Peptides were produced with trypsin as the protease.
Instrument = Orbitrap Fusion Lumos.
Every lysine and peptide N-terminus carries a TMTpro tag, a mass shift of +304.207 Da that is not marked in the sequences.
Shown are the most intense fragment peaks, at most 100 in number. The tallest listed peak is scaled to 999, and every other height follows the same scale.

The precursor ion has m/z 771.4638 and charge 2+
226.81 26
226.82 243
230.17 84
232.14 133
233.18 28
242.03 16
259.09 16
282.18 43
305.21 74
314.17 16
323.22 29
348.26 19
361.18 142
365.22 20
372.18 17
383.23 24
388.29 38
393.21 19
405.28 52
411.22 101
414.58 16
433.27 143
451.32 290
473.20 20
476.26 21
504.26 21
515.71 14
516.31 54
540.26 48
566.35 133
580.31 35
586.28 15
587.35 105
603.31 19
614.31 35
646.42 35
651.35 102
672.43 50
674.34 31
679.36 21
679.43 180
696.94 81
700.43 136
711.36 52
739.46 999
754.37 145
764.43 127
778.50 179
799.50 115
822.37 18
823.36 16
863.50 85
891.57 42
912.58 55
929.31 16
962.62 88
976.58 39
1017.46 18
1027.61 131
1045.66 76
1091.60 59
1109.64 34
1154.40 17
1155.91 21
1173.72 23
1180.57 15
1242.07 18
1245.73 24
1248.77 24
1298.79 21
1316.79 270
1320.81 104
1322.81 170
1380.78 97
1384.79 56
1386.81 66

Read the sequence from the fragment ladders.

Precursor record: m/z 771.4638 | charge 2+ | neutral mass 1540.913 Da.

y fragments, read from the C-terminus, starting with one water and one proton (19.018):
y1 451.32: +432.30 = K(+304.21)
y2 566.35: +115.03 = D
y3 679.43: +113.08 = L/I
y4 778.50: +99.07 = V
y5 891.57: +113.07 = L/I
y6 962.62: +71.05 = A
Last y -> MH+ (whole peptide): 579.30 = a gap that may be M(+15.99) + Q, after taking off the terminal +304.21 (this step gives no order)

b series, N-terminal end first, starting from the mass of a proton (1.007):
b1 433.27: +432.26 = Q with the terminal +304.21
b2 580.31: +147.04 = M(+15.99)
b3 651.35: +71.04 = A
b4 764.43: +113.08 = L/I
b5 863.50: +99.07 = V
b6 976.58: +113.08 = L/I
b7 1091.60: +115.02 = D
From the final b ion to the full peptide (MH+, water subtracted): 432.31 = K(+304.21)

The peptide comes out as QM(+15.99)AIVLDK, calculated mass 1540.914 Da. These steps cannot tell L from I.

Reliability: firm
Peak annotations: 305.21 (cleaved tag), 405.28 (a1), 433.27 (b1), 451.32 (y1), 516.31 (b2-CH4SO), 566.35 (y2), 580.31 (b2), 587.35 (b3-CH4SO), 651.35 (b3), 679.43 (y3), 700.43 (b4-CH4SO), 739.46 (p-CH4SO++), 764.43 (b4), 778.50 (y4), 799.50 (b5-CH4SO), 863.50 (b5), 891.57 (y5), 912.58 (b6-CH4SO), 962.62 (y6), 976.58 (b6), 1027.61 (b7-CH4SO), 1045.66 (y7-CH4SO), 1091.60 (b7)